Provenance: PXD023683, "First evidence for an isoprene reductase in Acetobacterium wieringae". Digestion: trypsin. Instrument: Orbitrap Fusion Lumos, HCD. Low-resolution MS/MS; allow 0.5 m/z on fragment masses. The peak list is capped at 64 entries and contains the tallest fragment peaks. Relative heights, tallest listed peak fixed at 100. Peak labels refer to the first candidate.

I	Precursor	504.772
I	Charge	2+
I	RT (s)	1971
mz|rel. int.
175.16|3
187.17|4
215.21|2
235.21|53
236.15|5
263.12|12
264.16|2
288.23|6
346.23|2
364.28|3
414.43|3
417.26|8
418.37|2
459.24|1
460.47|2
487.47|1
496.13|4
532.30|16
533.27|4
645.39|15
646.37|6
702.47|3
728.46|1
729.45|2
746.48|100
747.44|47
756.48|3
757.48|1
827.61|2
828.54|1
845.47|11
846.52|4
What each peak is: y1 (175.16), y2 (288.23), y3 (417.26), y4 (532.30), y5 (645.39), y6 (746.48), y7 (845.47), b2 (263.12), b3 (364.28), y6-H2O (728.46), y6-NH3 (729.45), y7-H2O (827.61), y7-H2O 2+ (414.43), b3-H2O (346.23), a2 (235.21), y3 isotope (418.37), y4 isotope (533.27), y5 isotope (646.37), y6 isotope (747.44), y7 isotope (846.52)
What it could be:
1) YVTLDELR, 0.99
Modifications: none; Formula: C45H73N11O15; Calculated monoisotopic mass: 1007.5288 Da; Cleavages seen: 7 of 7; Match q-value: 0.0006; Observed mass: 1007.529 Da